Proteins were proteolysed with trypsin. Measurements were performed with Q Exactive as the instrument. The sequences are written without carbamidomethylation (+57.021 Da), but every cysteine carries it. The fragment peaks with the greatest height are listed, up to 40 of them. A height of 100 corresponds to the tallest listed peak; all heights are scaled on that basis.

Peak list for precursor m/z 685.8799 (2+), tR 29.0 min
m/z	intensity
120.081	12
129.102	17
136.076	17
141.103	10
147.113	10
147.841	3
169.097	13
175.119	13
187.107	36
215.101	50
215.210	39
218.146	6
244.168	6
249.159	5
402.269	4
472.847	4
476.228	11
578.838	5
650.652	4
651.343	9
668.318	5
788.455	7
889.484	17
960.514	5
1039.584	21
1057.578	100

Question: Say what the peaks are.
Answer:
m/z 147.113: y(1)+
m/z 218.146: y(2)+
m/z 402.269: y(4)+
m/z 788.455: y(8)+
m/z 889.484: y(9)+
m/z 960.514: y(10)+
m/z 1057.578: y(11)+
m/z 578.838: y(12)++
m/z 215.101: b(2)+
m/z 129.102: y(1)-H2O+
m/z 1039.584: y(11)-H2O+
m/z 187.107: a(2)+
m/z 141.103: int PA-CO
m/z 169.097: int PA

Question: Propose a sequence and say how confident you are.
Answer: DVVPATETGVALAK - 0.99

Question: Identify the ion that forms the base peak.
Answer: m/z 1057.578, ion y(11)+, the last 11 residues (PATETGVALAK), charge 1+.